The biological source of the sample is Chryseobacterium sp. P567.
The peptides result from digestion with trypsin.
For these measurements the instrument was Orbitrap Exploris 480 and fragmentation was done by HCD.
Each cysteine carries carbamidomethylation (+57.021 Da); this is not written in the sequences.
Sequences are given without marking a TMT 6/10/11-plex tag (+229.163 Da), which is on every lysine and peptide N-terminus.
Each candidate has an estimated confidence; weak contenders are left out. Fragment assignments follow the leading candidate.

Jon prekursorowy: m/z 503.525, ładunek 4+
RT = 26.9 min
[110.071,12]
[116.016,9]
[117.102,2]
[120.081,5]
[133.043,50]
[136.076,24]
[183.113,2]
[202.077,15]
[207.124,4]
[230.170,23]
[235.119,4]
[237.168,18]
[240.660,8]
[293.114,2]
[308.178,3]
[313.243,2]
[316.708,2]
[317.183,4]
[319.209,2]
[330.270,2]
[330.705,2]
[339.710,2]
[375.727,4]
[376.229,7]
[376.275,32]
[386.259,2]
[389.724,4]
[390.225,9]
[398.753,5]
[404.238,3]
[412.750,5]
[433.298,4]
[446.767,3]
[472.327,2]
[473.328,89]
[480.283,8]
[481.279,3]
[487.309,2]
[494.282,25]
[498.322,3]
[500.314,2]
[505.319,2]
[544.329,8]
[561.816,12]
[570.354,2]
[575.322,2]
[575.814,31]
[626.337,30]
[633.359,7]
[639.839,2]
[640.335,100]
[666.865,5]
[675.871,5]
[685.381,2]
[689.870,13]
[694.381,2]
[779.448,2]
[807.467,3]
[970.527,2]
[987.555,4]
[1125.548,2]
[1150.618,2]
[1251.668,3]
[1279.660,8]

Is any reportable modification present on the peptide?
No modification to report.

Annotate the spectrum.
mz,ion
133.043,immonium C(cam)
136.076,immonium Y
230.170,cleaved tag
237.168,y2++
293.114,YE internal
317.183,y3++
376.275,y1
404.238,b5-NH3++
412.750,b5++
473.328,y2
494.282,b6++
500.314,b2
575.814,b7++
633.359,y3
640.335,b8++
689.870,b9++
694.381,b4-NH3
807.467,b5-NH3
970.527,b6-NH3
987.555,b6
1150.618,b7
1251.668,a8
1279.660,b8

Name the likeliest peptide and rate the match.
* NRPNLYYEVCPK	0.99